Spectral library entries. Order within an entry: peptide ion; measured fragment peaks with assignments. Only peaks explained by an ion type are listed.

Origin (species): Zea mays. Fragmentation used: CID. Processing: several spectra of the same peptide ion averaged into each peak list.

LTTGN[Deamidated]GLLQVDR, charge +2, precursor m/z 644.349
290.140(9) = y2;298.169(13) = b3-H2O;389.207(20) = y3;486.751(11) = y9 2+;500.239(8) = y4-NH3;517.264(48) = y4;527.234(9) = b6-H2O;528.268(19) = y10-H2O 2+
537.274(32) = y10 2+;545.248(6) = b6;578.793(9) = y11-H2O 2+;587.796(17) = y11 2+;613.320(9) = y5-NH3;630.347(70) = y5;635.331(14) = precursor-H2O 2+;640.319(8) = b7-H2O
658.331(8) = b7;743.429(29) = y6;800.450(52) = y7;915.476(59) = y8;972.497(95) = y9;1055.534(8) = y10-H2O;1073.543(100) = y10;1174.590(19) = y11
Confidence: 99%

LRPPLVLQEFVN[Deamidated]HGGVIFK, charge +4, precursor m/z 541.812
367.238(35) = b3;549.378(73) = a5;550.375(19) = a5 isotope;577.375(100) = b5;620.367(21) = y6;648.447(57) = a6;676.439(79) = b6;679.341(19) = y12-H2O 2+
757.427(28) = y7;761.523(24) = a7;789.525(22) = b7;872.451(38) = y8;971.517(17) = y9
Confidence: 98%